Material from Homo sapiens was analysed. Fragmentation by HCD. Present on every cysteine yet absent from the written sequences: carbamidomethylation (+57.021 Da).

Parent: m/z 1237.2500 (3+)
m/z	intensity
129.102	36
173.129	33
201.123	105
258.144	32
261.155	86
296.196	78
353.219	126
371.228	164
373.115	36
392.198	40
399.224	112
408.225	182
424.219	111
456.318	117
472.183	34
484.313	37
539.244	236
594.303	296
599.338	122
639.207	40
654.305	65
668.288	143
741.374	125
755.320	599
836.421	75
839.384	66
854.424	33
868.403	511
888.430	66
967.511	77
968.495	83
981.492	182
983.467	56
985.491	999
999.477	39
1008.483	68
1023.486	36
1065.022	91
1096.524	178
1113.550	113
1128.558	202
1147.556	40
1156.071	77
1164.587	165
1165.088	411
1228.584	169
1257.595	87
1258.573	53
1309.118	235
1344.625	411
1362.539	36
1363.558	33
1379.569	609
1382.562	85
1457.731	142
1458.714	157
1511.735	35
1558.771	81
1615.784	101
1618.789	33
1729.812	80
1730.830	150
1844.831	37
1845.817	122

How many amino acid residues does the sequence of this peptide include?
32 residues in total.

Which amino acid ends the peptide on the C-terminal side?
It is lysine (K).

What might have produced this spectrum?
SCM[Oxidation]SFNPETRRLSIGLDNGTISEFILSEDYNK (99%)

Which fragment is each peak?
{"129.102": "y1-H2O", "258.144": "int. SIG", "261.155": "y2", "371.228": "int. LSIG", "399.224": "int. IGLD", "424.219": "y3", "539.244": "y4", "668.288": "y5", "755.320": "y6", "839.384": "b14-H2O++", "868.403": "y7", "981.492": "y8", "999.477": "y18-NH3++", "1128.558": "y9", "1156.071": "y21-NH3++", "1164.587": "y21++", "1165.088": "y21++ isotope", "1257.595": "y10", "1344.625": "y11", "1457.731": "y12", "1558.771": "y13", "1615.784": "y14", "1729.812": "y15", "1844.831": "y16"}

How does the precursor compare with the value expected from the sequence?
Taking 1237.2539 as the calculated m/z, the error equals -3.2 ppm.

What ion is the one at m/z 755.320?
m/z 755.320: y6, the last 6 residues (SEDYNK), charge 1+.